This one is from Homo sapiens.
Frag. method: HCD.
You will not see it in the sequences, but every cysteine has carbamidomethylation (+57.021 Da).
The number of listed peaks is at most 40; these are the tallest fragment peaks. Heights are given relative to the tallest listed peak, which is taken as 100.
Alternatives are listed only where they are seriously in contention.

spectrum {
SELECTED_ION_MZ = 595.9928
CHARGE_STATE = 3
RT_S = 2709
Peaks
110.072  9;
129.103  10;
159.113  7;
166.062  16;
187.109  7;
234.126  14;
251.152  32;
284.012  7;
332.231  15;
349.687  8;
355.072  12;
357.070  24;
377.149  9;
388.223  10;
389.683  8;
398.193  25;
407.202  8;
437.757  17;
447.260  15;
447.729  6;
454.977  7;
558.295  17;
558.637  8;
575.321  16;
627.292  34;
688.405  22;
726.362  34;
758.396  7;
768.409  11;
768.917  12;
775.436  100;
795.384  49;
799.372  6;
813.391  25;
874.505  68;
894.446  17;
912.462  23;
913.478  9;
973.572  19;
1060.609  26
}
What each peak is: y3 at 332.231, y4 at 447.260, y5 at 575.321, y6 at 688.405, y7 at 775.436, y7++ at 388.223, y8 at 874.505, y8++ at 437.757, y9 at 973.572, y10 at 1060.609, y14++ at 768.409, b2 at 251.152, b5 at 627.292, b6 at 726.362, b7 at 813.391, b7++ at 407.202, b8 at 912.462, y1-H2O at 129.103, y5-NH3 at 558.295, b7-H2O at 795.384, b7-H2O++ at 398.193, b8-H2O at 894.446, b8-H2O++ at 447.729, int VS-CO at 159.113, int VS at 187.109, int FDN at 377.149, immonium H at 110.072, y14++ isotope at 768.917
Proposed sequence: IHFDNVSVVSLQDGKK 99%
Share of listed intensity explained: 83%
Backbone bonds with an ion: 10 of 15